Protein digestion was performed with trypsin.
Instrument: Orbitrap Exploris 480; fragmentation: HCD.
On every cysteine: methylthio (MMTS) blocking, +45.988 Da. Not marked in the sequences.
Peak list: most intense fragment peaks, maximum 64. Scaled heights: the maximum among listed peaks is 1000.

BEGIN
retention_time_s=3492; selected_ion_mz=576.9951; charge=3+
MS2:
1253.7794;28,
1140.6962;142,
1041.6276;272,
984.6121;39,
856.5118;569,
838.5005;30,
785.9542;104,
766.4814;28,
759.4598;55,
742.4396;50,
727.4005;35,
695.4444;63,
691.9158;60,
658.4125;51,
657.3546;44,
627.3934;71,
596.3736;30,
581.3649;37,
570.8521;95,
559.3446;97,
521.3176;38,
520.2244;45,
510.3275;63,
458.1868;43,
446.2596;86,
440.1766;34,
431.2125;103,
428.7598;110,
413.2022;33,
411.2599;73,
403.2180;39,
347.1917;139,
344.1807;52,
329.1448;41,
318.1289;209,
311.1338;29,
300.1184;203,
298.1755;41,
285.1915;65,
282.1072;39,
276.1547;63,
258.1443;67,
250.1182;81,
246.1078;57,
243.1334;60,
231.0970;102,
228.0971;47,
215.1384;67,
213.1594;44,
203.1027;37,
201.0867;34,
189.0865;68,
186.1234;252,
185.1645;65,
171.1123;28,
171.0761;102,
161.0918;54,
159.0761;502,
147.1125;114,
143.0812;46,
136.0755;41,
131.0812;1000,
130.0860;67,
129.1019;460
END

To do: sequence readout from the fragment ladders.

The uncharged mass of the precursor at m/z 576.9951 (3+) is 1727.963 Da.

y ladder, starting at 19.018 for water plus a proton, read from the C-terminus:
y1 147.1125: +128.0947 = K
y2 276.1547: +129.0422 = E
y3 347.1917: +71.0370 = A
y4 446.2596: +99.0679 = V
y5 559.3446: +113.0850 = L/I
y6 658.4125: +99.0679 = V
y7 759.4598: +101.0473 = T
y8 856.5118: +97.0520 = P
y9 984.6121: +128.1003 = K
y10 1041.6276: +57.0155 = G
y11 1140.6962: +99.0686 = V
y12 1253.7794: +113.0832 = L/I
Interval from the last y ion to the full peptide (MH+): 475.19 = an unassigned stretch

b fragments, read from the N-terminus, starting with one proton (1.007):
b2 159.0761: +158.0688 = a mass that would fit A + S, or G + T
b3 246.1078: +87.0317 = S

b 246.1078 plus y 1253.7794 differs from the neutral mass plus two protons by 230.09 = a mass that would fit E + T, or M + V

Putting the steps together: [158.0688 Da]S[230.09 Da]LVGKPTVLVAEK. This is not a full sequence. Leu and Ile weigh the same, so both are written L.

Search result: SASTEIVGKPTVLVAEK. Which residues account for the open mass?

158.0688 = SA (calculated 158.069)
230.09 = TE (calculated 230.090)
Calculated mass 1727.967 Da; observed 1727.963 Da.

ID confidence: 0.99
Labelled peaks: y1 = 147.1125 | y2 = 276.1547 | y3 = 347.1917 | y4 = 446.2596 | y5 = 559.3446 | y6 = 658.4125 | y7 = 759.4598 | y8 = 856.5118 | y8++ = 428.7598 | y9 = 984.6121 | y10 = 1041.6276 | y10++ = 521.3176 | y11 = 1140.6962 | y11++ = 570.8521 | y12 = 1253.7794 | y12++ = 627.3934 | y13++ = 691.9158 | y14++ = 742.4396 | y15++ = 785.9542 | b2 = 159.0761 | b3 = 246.1078 | y1-H2O = 129.1019 | y1-NH3 = 130.0860 | y2-H2O = 258.1443 | y8-H2O = 838.5005 | b3-H2O = 228.0971 | b4-H2O = 329.1448 | b5-H2O = 458.1868 | a2 = 131.0812 | internal ST-CO = 161.0918 | internal ST-H2O = 171.0761 | internal VA = 171.1123 | internal IV-CO = 185.1645 | internal GK = 186.1234 | internal ST = 189.0865 | internal AE = 201.0867 | internal TE-CO = 203.1027 | internal IV = 213.1594 | internal EI-CO = 215.1384 | internal TE = 231.0970 | internal EI = 243.1334 | internal VGK = 285.1915 | internal PTV = 298.1755 | internal STE-H2O = 300.1184 | internal STE = 318.1289 | internal TEI = 344.1807 | internal PTVL = 411.2599 | internal STEI = 431.2125 | internal PTVLV = 510.3275 | internal PTVLVA = 581.3649